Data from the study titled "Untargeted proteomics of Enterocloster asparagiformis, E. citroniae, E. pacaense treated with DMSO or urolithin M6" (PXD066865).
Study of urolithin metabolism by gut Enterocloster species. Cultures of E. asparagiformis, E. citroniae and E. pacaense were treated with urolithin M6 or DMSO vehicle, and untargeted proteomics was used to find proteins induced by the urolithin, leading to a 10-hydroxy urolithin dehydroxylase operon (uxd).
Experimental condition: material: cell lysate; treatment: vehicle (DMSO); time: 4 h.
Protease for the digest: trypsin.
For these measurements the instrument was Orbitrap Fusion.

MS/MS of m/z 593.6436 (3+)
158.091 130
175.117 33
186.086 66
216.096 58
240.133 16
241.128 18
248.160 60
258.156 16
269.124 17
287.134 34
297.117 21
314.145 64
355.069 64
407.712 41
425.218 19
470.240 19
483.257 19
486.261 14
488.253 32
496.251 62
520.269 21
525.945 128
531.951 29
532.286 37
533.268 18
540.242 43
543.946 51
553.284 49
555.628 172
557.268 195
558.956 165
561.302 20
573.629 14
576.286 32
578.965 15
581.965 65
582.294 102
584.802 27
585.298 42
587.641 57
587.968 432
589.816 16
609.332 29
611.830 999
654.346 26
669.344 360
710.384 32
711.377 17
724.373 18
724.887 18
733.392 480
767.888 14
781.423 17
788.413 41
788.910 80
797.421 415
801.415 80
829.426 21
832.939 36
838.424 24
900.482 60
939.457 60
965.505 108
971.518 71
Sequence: NAQKDTRPSATLSYAR, very strong
Molecular formula: C74H123N25O26; Error: +1.0 ppm; Backbone bonds with an ion: 12 of 15; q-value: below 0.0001; From protein: Large ribosomal subunit protein uL22 (rplV, A0ABV1DCB6); Protein's organism: Enterocloster hominis; Neutral mass: 1777.909 Da
Peak assignments:
158.091 a2+
175.117 y1+
186.086 b2+
258.156 int. TR
297.117 b3-NH3+
314.145 b3+
407.712 b7++
425.218 b4-NH3+
483.257 y9++
496.251 y4+
531.951 y14+++
532.286 y14+++ 13C
540.242 b5-NH3+
555.628 y15+++
557.268 b5+
561.302 y10++
587.641 p-H2O+++
587.968 p-NH3+++
609.332 y5+
611.830 y11++
669.344 y12++
710.384 y6+
733.392 y13++
781.423 y7+
788.413 y14-H2O++
788.910 y14-NH3++
797.421 y14++
832.939 y15++
965.505 y9+